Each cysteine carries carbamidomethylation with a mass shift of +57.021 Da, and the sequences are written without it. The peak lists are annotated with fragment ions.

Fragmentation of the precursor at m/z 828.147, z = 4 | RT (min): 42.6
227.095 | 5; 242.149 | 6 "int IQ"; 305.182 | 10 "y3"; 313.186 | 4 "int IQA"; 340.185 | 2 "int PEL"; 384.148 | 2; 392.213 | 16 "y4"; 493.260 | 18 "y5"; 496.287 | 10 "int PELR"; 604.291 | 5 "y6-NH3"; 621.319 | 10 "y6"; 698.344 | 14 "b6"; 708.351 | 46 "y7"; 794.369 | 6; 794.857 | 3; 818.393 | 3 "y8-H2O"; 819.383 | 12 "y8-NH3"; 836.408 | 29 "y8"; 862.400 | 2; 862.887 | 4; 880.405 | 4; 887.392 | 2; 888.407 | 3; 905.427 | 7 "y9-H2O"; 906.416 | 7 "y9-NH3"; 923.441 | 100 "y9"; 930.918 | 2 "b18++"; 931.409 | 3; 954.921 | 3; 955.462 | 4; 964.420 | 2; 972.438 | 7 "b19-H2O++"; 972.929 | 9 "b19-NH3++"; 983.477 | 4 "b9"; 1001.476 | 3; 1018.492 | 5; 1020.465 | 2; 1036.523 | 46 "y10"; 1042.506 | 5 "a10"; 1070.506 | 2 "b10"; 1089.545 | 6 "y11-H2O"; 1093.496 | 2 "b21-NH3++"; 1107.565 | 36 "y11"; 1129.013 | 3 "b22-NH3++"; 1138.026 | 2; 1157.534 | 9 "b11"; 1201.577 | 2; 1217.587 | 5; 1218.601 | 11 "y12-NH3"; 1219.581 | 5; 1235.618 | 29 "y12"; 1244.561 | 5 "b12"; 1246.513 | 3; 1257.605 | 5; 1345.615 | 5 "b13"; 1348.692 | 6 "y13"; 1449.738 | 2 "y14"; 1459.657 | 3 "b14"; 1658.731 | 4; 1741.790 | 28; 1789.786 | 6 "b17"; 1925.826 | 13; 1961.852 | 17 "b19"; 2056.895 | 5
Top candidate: SDPELRPSTSSSTNTNDATIQALSQSQTSTGK
Reliability: confident
Elemental formula: C132H221N41O58; Matched intensity: 81%; Backbone bonds with an ion: 20 of 31; From protein: BTB domain-containing protein (SMACR_07310, A0A8S8ZHR1); Position in protein: 1402-1433; Taxon: Sordaria macrospora; Residues whose order the peaks leave open: S1-R6, P7-T9, T15-D17, T30-K32

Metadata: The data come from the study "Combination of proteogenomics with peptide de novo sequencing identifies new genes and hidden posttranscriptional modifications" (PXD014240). This sample is of Sordaria macrospora origin. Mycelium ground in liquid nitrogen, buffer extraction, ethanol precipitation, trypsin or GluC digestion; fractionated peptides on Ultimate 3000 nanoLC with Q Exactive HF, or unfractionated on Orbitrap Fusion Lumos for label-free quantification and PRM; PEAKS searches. Experimental condition: strain: R19027 (wild type); genotype: wild type; genome: PRJNA391581; material: mycelium; time: 7 days; medium: BMM liquid medium; method: trypsin digestion, pH 8. Proteins were subjected to digestion with trypsin.